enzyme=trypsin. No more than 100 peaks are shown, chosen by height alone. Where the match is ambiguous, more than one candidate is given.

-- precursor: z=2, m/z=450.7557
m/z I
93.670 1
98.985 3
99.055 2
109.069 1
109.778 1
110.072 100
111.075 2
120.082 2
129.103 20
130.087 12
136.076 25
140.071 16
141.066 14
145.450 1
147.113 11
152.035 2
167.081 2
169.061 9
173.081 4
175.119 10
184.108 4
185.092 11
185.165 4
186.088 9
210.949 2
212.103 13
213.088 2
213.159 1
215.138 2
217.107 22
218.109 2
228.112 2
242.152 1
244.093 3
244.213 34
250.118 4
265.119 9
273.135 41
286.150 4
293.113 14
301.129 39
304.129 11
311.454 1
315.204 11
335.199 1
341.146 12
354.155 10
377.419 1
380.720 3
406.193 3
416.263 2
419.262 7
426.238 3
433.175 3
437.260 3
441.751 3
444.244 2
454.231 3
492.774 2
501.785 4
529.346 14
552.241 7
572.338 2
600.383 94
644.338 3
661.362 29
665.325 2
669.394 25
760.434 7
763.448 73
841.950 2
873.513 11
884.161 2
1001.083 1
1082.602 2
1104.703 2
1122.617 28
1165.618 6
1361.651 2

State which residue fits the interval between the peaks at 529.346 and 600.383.
That is a gap of 71.037, so it matches alanine (A) (residue mass 71.037).

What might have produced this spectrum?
{"HYAIIQR": "probable, 95%"}

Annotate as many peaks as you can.
y1 +R at 175.119 | y3 +IQ at 416.263 | y4 +I at 529.346 | y5 +A at 600.383 | y6 +Y at 763.448 | b2 +HY at 301.129 | y2-NH3 at 286.150 | b3-H2O at 354.155 | a2 at 273.135 | p-H2O^2+ at 441.751 | IQ internal at 242.152 | imm. H at 110.072 | imm. Y at 136.076 | imm. H M+1 at 111.075

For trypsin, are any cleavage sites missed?
It has none.

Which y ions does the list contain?
y1, y3, y4, y5 and y6.